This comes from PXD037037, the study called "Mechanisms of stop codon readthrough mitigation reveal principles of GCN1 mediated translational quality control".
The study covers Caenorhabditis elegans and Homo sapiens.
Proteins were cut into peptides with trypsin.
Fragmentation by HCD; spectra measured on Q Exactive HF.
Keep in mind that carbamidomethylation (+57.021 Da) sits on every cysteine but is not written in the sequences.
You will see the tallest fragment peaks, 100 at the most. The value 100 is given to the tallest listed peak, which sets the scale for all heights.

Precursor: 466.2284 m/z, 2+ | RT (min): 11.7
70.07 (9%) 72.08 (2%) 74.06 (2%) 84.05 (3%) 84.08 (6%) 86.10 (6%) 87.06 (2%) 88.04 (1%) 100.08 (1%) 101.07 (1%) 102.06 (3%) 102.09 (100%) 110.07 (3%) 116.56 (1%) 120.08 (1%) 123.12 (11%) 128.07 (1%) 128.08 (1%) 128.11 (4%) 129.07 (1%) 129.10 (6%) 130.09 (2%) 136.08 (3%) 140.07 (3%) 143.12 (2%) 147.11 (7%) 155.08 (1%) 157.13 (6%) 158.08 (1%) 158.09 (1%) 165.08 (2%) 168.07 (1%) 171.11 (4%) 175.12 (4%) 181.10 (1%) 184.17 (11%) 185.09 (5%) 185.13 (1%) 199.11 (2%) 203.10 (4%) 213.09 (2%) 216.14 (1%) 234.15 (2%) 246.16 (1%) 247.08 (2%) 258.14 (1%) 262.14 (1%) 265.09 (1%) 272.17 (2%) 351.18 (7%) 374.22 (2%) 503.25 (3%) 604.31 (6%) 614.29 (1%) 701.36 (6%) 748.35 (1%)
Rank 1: ETPTEQAR
Assignment confidence: 99%
Elemental formula: C37H62N12O16 | Theoretical neutral mass: 930.4407 Da | Precursor mass error: +1.7 ppm | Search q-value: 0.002 | Protein match: Chondroitin sulfate synthase mig-22 (mig-22, P45895) | Residues: 674-681 | Neutral mass: 930.442 Da | Stretches of unproven order: E1-T2
Interpreted peaks:
70.07: Imm-P
74.06: Imm-T
84.05: Imm-E-H2O
101.07: Imm-Q
102.06: a1
158.09: y1-NH3
175.12: y1
203.10: a2
213.09: b2-H2O
246.16: y2
351.18: y6(2+)
374.22: y3
503.25: y4
604.31: y5
701.36: y6